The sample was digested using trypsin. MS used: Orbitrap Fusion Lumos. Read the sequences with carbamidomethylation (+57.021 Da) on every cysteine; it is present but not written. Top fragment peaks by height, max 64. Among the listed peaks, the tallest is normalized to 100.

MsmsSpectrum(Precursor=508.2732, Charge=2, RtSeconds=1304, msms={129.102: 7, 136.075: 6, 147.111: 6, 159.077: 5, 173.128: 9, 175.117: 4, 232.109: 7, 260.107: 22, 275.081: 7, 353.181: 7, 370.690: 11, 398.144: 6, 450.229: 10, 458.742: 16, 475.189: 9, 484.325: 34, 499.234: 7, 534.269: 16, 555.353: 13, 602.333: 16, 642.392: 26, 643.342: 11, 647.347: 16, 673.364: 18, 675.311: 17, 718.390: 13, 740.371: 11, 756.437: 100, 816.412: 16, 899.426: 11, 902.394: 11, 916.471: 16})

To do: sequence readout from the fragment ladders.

Charge 2+ and m/z 508.2732 put the neutral mass of the precursor at 1014.532 Da.

With water plus a proton (19.018) as the starting point, the y ladder from the C-terminus reads:
y1 175.117: +156.099 = R
y ion 484.325: +309.208 = an open gap
y ion 555.353: +71.028 = A
y ion 642.392: +87.039 = S
y ion 756.437: +114.045 = N
y ion 916.471: +160.034 = C(+57.02)
From the last y ion to the intact peptide (MH+): 99.07 = V

These singly charged ions give only part of the sequence: VCNSA[gap 309.208]R.

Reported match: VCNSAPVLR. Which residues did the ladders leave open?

- PVL: calculated 309.205, observed 309.208
Whole peptide: calculated 1014.528 Da, measured 1014.532.

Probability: 99%
Identified fragments: y7 = 756.437, y4 = 484.325, y6 = 642.392, b2 = 260.107, y8 = 916.471, y8 2+ = 458.742, y5 = 555.353, y8-NH3 = 899.426, y8-NH3 2+ = 450.229, a2 = 232.109, internal-CN = 275.081, internal-SA = 159.077, y1 = 175.117